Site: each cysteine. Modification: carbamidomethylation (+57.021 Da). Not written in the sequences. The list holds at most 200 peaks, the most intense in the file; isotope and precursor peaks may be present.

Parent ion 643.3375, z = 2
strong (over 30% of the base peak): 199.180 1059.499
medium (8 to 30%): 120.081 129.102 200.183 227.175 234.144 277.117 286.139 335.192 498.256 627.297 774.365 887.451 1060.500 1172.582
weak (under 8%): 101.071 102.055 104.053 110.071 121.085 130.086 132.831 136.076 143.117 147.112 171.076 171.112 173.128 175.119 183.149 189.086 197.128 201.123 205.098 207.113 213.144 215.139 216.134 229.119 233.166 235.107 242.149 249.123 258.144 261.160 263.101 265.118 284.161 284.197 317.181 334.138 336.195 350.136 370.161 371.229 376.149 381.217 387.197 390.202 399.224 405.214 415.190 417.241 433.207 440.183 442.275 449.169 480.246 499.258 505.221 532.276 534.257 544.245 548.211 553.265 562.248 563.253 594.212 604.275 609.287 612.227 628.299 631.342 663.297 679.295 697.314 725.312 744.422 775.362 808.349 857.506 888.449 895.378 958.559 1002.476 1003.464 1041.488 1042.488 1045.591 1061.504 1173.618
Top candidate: IIGDIFEYTSK
Est. probability: 99%
Alternatives: none
Modifications: none | Matched intensity: 81% | Source protein: methylmalonyl-CoA mutase (DPMN_058799, A0A9D4C2V9) | Taxon: Dreissena polymorpha | Precursor neutral mass: 1284.660 Da
Interpreted peaks: 102.055: immonium E; 120.081: immonium F; 121.085: immonium F M+1; 129.102: y1-H2O; 130.086: y1-NH3; 136.076: immonium Y; 147.112: y1; 171.076: TS-H2O internal; 189.086: TS internal; 199.180: a2; 200.183: a2 M+1; 201.123: DI-CO internal; 216.134: y2-H2O; 227.175: b2; 229.119: DI internal; 233.166: IF-CO internal; 234.144: y2; 249.123: FE-CO internal; 261.160: IF internal; 265.118: YT internal; 277.117: FE internal; 284.197: b3; 286.139: IGD internal; 317.181: y3-H2O; 335.192: y3; 336.195: y3 M+1; 371.229: a4; 381.217: b4-H2O; 390.202: IFE internal; 399.224: b4; 433.207: GDIF internal; 440.183: FEY internal; 480.246: y4-H2O; 498.256: y4; 499.258: y4 M+1; 553.265: IFEY internal; 609.287: y5-H2O; 627.297: y5; 628.299: y5 M+1; 774.365: y6; 775.362: y6 M+1; 887.451: y7; 888.449: y7 M+1; 1002.476: y8; 1041.488: y9-H2O; 1042.488: y9-H2O M+1; 1059.499: y9; 1060.500: y9 M+1; 1061.504: y9 M+2; 1172.582: y10
Likely co-fragmented peptide: LGASTLLVDIER [z=2] - 171.112: b2; 175.119: y1; 242.149: b3; 417.241: y3; 532.276: y4; 631.342: y5; 744.422: y6; 857.506: y7; 958.559: y8; 1045.591: y9

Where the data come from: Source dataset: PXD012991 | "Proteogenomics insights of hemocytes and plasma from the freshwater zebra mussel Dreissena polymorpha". Sample source (organism): Dreissena polymorpha. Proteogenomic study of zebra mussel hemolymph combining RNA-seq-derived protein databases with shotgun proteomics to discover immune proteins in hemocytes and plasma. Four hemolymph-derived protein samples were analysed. Cleaved with trypsin. The mass spectrometer used for acquisition was Q Exactive.